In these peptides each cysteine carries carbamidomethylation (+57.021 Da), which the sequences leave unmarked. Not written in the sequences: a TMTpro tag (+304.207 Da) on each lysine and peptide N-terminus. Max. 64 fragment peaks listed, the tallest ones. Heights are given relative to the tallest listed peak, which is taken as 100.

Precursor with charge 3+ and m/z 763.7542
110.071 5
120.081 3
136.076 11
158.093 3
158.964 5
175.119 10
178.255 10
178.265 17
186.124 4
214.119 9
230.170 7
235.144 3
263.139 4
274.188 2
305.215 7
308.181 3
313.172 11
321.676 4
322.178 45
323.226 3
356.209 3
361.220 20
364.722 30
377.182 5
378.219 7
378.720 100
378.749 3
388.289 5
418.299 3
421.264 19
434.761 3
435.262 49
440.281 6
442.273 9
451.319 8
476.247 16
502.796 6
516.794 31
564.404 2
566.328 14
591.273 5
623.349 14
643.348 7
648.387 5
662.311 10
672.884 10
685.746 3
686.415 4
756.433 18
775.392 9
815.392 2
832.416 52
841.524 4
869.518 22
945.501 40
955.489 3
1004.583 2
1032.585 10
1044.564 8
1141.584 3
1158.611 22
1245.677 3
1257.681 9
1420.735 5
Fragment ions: y(1) = 175.119, y(2) = 274.188, y(3) = 361.220, y(4) = 476.247, y(5) = 591.273, y(6) = 662.311, y(7) = 775.392, y(8) = 832.416, y(9) = 945.501, y(10) = 1044.564, y(11) = 1158.611, y(12) = 1257.681, y(13) = 1420.735, b(1) = 442.273, b(3) = 643.348, b(3)++ = 322.178, b(4) = 756.433, b(4)++ = 378.720, b(5) = 869.518, b(5)++ = 435.262, b(6) = 1032.585, b(6)++ = 516.794, b(7)++ = 566.328, b(8)++ = 623.349, b(9)++ = 672.884, y(1)-NH3 = 158.093, y(8)-NH3 = 815.392, y(11)-NH3 = 1141.584, b(3)-H2O++ = 313.172, a(5) = 841.524, a(6) = 1004.583, internal VN-CO = 186.124, internal VN = 214.119, internal YV-CO = 235.144, internal YV = 263.139, internal YVN = 377.182, imm. H = 110.071, imm. Y = 136.076, intact tag = 305.215
Candidates, best first:
- HSNLLYVNVIGLADDSVR	99%
Molecular formula: C95[13C]7H166N26[15N]2O31
Theoretical neutral mass: 2288.2449 Da
Explained intensity: 79%
Bond coverage: 16 of 17
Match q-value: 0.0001
Species: Mus musculus

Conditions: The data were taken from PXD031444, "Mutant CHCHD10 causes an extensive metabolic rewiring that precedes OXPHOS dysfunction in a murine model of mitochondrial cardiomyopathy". Sample species: Mus musculus. Sample conditions: material: heart. Digestion protease: trypsin. Spectra were recorded on Orbitrap Fusion Lumos using HCD fragmentation.